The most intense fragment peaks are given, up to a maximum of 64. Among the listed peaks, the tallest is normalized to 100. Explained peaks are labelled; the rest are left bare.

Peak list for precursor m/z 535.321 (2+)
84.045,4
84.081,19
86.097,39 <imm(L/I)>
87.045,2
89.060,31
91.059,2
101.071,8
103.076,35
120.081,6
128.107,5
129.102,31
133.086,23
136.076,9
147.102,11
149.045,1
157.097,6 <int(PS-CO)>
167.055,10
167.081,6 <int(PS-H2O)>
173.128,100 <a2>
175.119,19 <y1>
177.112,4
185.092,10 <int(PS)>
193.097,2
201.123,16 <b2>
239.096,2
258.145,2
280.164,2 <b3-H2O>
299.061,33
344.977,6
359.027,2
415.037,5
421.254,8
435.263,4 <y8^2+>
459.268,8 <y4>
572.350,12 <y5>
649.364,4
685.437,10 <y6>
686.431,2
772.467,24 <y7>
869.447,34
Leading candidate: SLPSLLNAVR (confidence 99%)
Modified residues: none
Chemical formula: C47H84N14O14
Calculated monoisotopic mass: 1068.6291 Da

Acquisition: Sample source (organism): Arabidopsis thaliana. Experimental condition: strain: Col-0; material: roots; treatment: naphthyl acetic acid; dose: 5 µM; time: 3 days after treatment (17 days growth); medium: 0.3x Murashige and Skoog, 1% sucrose, liquid; extract: anti-GFP co-immunoprecipitation of crosslinked microsomes. The sample was digested using trypsin. Recorded on Q Exactive.